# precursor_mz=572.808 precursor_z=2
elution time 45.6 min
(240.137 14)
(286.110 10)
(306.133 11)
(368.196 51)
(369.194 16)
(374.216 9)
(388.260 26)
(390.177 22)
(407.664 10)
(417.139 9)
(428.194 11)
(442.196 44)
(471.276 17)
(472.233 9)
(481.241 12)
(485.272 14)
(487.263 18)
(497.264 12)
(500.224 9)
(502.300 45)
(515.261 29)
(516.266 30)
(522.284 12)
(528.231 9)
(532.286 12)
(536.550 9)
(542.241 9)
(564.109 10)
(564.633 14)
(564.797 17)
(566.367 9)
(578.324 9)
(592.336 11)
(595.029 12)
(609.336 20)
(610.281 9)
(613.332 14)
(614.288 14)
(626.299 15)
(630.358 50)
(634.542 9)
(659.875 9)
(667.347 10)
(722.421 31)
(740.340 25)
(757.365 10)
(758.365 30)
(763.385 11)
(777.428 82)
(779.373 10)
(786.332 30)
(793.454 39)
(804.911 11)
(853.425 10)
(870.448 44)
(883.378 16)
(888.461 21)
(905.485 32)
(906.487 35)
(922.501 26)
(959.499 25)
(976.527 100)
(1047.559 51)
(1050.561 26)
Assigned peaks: y8 (976.53); y6 (777.43); b4 (368.20); y9 (1047.56); y5 (630.36); y4 (502.30); b8 (870.45); y7 M+1 (906.49); y7 (905.49); b5 (515.26); y3 (388.26); b7-NH3 (740.34); y8-NH3 (959.50); int FQN (390.18); y7-NH3 (888.46); b6-NH3 (626.30); y4-NH3 (485.27); y5-NH3 (613.33); b3 (240.14); b7 (757.37); b8-NH3 (853.43)
Candidates, best first:
  PAAQFQNIQK 0.70
  PAAQFQNLQK 0.30

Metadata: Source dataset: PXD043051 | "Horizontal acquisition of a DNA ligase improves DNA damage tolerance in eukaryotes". Sample species: Adineta vaga. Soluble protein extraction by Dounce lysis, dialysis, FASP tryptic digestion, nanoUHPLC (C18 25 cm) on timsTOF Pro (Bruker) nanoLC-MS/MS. Conditions of this sample: material: whole animal soluble protein extract. The proteins were cleaved with trypsin. MS/MS acquired on timsTOF Pro.